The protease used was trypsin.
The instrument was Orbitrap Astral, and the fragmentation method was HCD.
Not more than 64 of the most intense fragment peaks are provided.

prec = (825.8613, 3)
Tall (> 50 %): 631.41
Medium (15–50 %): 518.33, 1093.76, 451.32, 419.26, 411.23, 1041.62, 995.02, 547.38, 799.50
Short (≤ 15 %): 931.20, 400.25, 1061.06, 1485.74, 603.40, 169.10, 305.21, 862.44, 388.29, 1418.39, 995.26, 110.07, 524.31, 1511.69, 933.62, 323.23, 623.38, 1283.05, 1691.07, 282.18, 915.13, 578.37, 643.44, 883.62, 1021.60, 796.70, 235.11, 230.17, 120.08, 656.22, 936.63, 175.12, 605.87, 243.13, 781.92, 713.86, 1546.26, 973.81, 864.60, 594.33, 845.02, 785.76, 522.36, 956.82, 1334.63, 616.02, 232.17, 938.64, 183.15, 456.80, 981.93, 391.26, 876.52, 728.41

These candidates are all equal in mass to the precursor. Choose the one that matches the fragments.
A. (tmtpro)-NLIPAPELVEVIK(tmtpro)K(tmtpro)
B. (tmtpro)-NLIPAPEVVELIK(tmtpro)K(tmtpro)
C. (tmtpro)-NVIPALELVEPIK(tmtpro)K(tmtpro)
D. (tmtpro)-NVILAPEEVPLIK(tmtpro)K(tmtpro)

(tmtpro)-NVIPALELVEPIK(tmtpro)K(tmtpro) (C).

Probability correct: 99%
Assigned peaks: 169.10 internal PA | 243.13 internal LE | 282.18 internal IPA | 305.21 cleaved tag | 391.26 a1 | 411.23 internal PALE | 419.26 b1 | 451.32 y1 | 518.33 b2 | 524.31 internal PALEL | 547.38 y4^2+ | 623.38 internal PALELV | 631.41 b3 | 643.44 internal PIK(tmtpro) | 799.50 b5 | 883.62 y2 | 1041.62 b7 | 1093.76 y4